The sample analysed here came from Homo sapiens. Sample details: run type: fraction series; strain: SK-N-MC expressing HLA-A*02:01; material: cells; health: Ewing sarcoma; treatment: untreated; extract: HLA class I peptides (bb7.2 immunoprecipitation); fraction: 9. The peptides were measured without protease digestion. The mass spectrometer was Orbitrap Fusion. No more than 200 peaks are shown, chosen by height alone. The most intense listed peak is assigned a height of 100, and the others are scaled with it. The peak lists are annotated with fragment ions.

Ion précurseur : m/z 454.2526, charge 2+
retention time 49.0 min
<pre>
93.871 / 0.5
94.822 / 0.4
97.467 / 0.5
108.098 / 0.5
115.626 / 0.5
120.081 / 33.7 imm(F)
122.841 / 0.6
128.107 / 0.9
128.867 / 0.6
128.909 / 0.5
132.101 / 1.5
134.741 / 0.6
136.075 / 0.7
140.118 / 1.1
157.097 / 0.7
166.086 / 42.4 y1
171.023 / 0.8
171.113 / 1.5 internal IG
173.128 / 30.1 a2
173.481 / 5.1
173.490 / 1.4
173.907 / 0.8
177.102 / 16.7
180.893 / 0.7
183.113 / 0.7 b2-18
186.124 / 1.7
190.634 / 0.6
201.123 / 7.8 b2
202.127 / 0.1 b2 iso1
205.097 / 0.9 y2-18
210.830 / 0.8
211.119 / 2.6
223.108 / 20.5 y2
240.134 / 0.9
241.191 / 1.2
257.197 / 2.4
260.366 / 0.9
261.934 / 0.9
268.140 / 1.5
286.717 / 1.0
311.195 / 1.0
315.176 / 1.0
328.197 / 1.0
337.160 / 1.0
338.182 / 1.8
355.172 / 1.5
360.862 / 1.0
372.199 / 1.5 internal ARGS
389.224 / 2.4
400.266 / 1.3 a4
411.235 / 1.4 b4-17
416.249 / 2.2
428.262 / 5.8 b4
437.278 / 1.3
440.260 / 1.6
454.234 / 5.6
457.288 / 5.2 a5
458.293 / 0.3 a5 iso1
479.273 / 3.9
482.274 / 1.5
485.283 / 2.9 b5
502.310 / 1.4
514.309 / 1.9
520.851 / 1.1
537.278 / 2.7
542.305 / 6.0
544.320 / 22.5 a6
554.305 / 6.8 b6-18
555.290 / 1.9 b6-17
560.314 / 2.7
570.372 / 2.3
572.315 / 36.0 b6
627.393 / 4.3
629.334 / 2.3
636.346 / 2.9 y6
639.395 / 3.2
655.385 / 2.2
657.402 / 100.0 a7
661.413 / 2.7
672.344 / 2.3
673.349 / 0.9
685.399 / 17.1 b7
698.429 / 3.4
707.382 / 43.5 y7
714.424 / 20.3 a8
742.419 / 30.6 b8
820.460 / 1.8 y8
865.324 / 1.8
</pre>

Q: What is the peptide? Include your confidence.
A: SLARGSIGF
Probability correct: 99%

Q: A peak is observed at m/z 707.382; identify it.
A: m/z 707.382 is labelled y7, which refers to the last 7 residues (ARGSIGF), charge 1+.

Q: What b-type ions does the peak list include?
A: b2, b4, b5, b6, b7 and b8.

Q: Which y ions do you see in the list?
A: y1, y2, y6, y7 and y8.

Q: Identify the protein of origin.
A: Tumor protein p63-regulated gene 1 protein (TPRG1, Q6ZUI0), residues 267 to 275.